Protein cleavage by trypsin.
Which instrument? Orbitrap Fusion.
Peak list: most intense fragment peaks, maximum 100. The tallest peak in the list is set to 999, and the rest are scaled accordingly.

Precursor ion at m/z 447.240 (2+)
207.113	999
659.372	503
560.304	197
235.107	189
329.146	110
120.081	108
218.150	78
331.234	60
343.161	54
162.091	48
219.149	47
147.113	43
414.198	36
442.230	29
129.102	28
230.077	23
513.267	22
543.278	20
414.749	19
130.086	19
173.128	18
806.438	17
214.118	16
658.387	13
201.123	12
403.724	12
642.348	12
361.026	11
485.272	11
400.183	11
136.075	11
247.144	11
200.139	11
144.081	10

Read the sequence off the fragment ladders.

The precursor at m/z 447.240 with charge 2+ has a neutral mass of 892.465 Da.

y series read C-terminus first; origin at water plus a proton (19.018):
y1 147.113: +128.095 = K
y2 218.150: +71.037 = A
y3 331.234: +113.084 = L/I
y5 560.304: +229.070 = possibly D + N (order not shown)
y6 659.372: +99.068 = V
y7 806.438: +147.066 = F
The gap from the last y ion to the whole peptide (MH+) is 87.03, which corresponds to S

These singly charged ions give only part of the sequence: SFV[229.070 Da]LAK. L = Leu or Ile.

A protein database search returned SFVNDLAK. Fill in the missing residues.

The gap of 229.070 is ND, calculated 229.070.
The whole peptide comes to 892.465 Da, against 892.465 measured.

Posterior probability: 0.99
Marked peaks:
207.113	a(2)
659.372	y(6)
560.304	y(5)
235.107	b(2)
329.146	VND internal
120.081	Imm-F
218.150	y(2)
331.234	y(3)
343.161	NDL internal
219.149	FV-CO internal
147.113	y(1)
414.198	NDLA internal
442.230	VNDL internal
129.102	y(1)-H2O
230.077	ND internal
543.278	y(5)-NH3
130.086	y(1)-NH3
806.438	y(7)
214.118	VN internal
201.123	y(2)-NH3
403.724	y(7)++
642.348	y(6)-NH3
247.144	FV internal
200.139	y(2)-H2O